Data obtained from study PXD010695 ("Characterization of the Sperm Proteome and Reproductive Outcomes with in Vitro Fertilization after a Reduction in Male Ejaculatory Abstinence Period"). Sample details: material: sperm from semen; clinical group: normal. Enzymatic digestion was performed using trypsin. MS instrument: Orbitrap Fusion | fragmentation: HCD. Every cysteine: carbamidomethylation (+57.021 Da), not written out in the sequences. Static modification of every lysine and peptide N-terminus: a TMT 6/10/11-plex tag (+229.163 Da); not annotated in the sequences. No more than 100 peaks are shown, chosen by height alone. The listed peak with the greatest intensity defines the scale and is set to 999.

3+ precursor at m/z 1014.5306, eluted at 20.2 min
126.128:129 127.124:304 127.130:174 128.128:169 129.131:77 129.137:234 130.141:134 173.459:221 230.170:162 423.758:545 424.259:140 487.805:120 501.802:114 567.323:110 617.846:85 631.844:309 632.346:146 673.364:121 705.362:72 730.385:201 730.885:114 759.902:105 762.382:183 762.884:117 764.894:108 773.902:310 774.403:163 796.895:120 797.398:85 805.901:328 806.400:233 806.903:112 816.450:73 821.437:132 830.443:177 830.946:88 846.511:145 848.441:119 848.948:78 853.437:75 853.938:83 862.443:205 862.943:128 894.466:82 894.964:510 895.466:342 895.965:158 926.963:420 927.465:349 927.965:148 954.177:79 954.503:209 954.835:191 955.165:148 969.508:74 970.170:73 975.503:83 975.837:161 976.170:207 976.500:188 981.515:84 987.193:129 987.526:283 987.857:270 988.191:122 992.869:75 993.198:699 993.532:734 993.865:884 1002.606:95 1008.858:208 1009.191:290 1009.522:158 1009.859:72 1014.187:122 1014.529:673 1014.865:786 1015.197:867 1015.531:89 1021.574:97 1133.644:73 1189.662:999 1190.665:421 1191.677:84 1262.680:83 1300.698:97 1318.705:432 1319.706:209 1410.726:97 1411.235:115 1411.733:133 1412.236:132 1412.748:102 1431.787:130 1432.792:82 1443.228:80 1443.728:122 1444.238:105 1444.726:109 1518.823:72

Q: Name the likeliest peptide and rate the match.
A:
  SGKDGVMEM(ox)NSIEPAKETTTNV - confident

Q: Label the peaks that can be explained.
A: 1021.574 y(7); 1189.662 y(9) +PA; 1318.705 y(10) +E; 1431.787 y(11) +I; 1518.823 y(12) +S; 846.511 b(4); 423.758 b(4)++; 1002.606 b(6) +GV; 501.802 b(6)++; 1133.644 b(7) +M; 567.323 b(7)++; 1262.680 b(8) +E; 631.844 b(8)++; 705.362 b(9)++ +M(ox); 762.382 b(10)++ +N; 805.901 b(11)++ +S; 862.443 b(12)++ +I; 926.963 b(13)++ +E; 1300.698 y(10)-H2O; 796.895 b(11)-H2O++; 853.437 b(12)-H2O++; 993.198 precursor-CH4SO+++; 1008.858 precursor-NH3+++; 1014.529 precursor+++; 230.170 whole tag; 126.128 tag reporter; 127.124 tag reporter; 127.130 tag reporter; 128.128 tag reporter; 129.131 tag reporter; 129.137 tag reporter; 130.141 tag reporter; 424.259 b(4)++ isotope; 632.346 b(8)++ isotope; 762.884 b(10)++ isotope; 797.398 b(11)-H2O++ isotope; 806.400 b(11)++ isotope; 806.903 b(11)++ 2nd isotope; 853.938 b(12)-H2O++ isotope; 862.943 b(12)++ isotope; 927.465 b(13)++ isotope; 927.965 b(13)++ 2nd isotope; 993.532 precursor-CH4SO+++ isotope; 993.865 precursor-CH4SO+++ 2nd isotope; 1009.191 precursor-NH3+++ isotope; 1009.522 precursor-NH3+++ 2nd isotope; 1009.859 precursor-NH3+++ 3rd isotope; 1014.865 precursor+++ isotope; 1015.197 precursor+++ 2nd isotope; 1015.531 precursor+++ 3rd isotope; 1190.665 y(9) isotope; 1191.677 y(9) 2nd isotope; 1319.706 y(10) isotope; 1432.792 y(11) isotope